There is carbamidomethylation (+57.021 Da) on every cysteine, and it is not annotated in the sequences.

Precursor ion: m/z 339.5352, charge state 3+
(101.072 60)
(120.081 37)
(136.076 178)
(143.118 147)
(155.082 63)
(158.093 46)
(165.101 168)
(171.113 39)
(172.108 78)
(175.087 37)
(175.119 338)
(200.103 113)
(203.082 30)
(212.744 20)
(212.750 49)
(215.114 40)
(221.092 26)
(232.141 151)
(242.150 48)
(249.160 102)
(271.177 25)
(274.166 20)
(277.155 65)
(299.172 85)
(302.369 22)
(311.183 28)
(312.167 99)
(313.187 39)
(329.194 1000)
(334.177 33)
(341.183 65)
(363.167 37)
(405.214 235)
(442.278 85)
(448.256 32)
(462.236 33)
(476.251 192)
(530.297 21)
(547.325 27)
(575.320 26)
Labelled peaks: y1 (175.119), y2 (232.141), y3 (329.194), y3 2+ (165.101), y4 (442.278), y5 2+ (271.177), b2 (277.155), b3 (405.214), b4 (476.251), b5 (575.320), y1-NH3 (158.093), y2-NH3 (215.114), y3-H2O (311.183), y3-NH3 (312.167), a2 (249.160), a4 (448.256), a5 (547.325), internal AV-CO (143.118), internal PG (155.082), internal AV (171.113), internal QA-CO (172.108), internal QA (200.103), internal IQ (242.150), internal QAV (299.172), internal IQA (313.187), Imm-Q (101.072), Imm-Y (136.076)
ID: YIQAVIPGR (almost certain)
PTMs: none
Formula: C47H77N13O12
Precursor error: +2.3 ppm
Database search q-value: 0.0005
Neutral mass: 1015.584 Da
Termini: one end was not made by the enzyme

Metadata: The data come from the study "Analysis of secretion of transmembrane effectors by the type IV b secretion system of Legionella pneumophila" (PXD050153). Organism(s): Legionella pneumophila. The peptides result from digestion with trypsin. Which instrument and fragmentation? Q Exactive and HCD.